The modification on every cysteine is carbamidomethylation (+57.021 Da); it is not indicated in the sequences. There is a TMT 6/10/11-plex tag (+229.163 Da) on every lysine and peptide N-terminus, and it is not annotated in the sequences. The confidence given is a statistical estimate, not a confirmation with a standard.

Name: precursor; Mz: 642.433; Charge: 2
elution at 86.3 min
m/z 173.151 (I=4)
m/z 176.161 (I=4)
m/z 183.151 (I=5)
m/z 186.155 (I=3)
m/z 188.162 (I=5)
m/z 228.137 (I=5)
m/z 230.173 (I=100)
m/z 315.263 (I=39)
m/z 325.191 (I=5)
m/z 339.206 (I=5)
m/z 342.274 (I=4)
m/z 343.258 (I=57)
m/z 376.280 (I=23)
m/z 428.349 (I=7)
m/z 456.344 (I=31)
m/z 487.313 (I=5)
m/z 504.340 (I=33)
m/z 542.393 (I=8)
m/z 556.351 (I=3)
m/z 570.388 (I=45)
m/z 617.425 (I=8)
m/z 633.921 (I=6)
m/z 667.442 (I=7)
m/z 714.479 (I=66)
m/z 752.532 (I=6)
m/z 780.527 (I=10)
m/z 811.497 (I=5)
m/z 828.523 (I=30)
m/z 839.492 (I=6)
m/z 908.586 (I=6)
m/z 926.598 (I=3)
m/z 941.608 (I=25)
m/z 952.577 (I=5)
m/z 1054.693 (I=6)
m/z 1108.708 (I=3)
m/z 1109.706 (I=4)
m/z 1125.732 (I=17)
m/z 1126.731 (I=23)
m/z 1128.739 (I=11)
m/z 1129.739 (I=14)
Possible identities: {"IINPIQK": "confident"}
PTMs: only the fixed ones
Chemical formula: C54[13C]8H108N12[15N]2O14
Backbone bonds with an ion: 6 of 6
Order taken from the database: none
Annotation: y1 at 376.280, y2 at 504.340, y3 at 617.425, y4 at 714.479, y5 at 828.523, y6 at 941.608, b1 at 343.258, b2 at 456.344, b3 at 570.388, b4 at 667.442, b5 at 780.527, b6 at 908.586, y2-NH3 at 487.313, y5-NH3 at 811.497, a1 at 315.263, a2 at 428.349, a3 at 542.393, a5 at 752.532, precursor-NH3^2 at 633.921, int. IN at 228.137, int. INP at 325.191, int. PIQ at 339.206, cleaved tag at 230.173

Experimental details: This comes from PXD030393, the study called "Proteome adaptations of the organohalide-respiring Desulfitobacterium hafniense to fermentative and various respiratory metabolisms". Sampled organism(s): Desulfitobacterium hafniense DCB-2. Sample conditions: strain: DCB-2; material: cells; extract: OFF-Gel peptide fraction; fraction: 12. Protein cleavage by trypsin. Spectra were recorded on Orbitrap Fusion Lumos using HCD fragmentation.